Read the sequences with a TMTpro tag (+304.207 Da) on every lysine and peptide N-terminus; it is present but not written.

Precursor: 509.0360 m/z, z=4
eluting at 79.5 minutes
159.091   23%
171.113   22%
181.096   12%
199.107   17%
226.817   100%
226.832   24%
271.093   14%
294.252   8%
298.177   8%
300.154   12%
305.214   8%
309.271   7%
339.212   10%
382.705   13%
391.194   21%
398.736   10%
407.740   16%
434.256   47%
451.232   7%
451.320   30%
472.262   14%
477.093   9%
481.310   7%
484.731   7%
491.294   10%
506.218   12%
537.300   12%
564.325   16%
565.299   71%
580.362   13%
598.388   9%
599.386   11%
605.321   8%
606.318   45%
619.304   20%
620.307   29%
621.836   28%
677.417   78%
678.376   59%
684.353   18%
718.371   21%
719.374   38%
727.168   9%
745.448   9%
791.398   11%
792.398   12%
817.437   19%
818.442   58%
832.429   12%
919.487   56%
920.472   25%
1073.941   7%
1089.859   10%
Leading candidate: EMLLDAIEHPEK
Confidence: very strong, 99%
Competing matches: none found
PTMs: only the fixed ones
Formula: C78[13C]14H151N17[15N]4O27S
Theoretical neutral mass: 2032.1160 Da
Explained intensity: 37%
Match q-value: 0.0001
Residues the ladder does not order: A6-I7
Labelled peaks:
ion	m/z
y3	677.417
b2	565.299
b3	678.376
b1	434.256
y1	451.320
y8++	621.836
y4++	407.740
y7++	564.325
y5++	472.262
y2	580.362
a2	537.300
int. LDA	300.154
y3++	339.212
y4-H2O++	398.736
intact tag	305.214
int. AIEH	451.232

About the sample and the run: Proteins were digested with trypsin. MS/MS acquired on Orbitrap Fusion Lumos.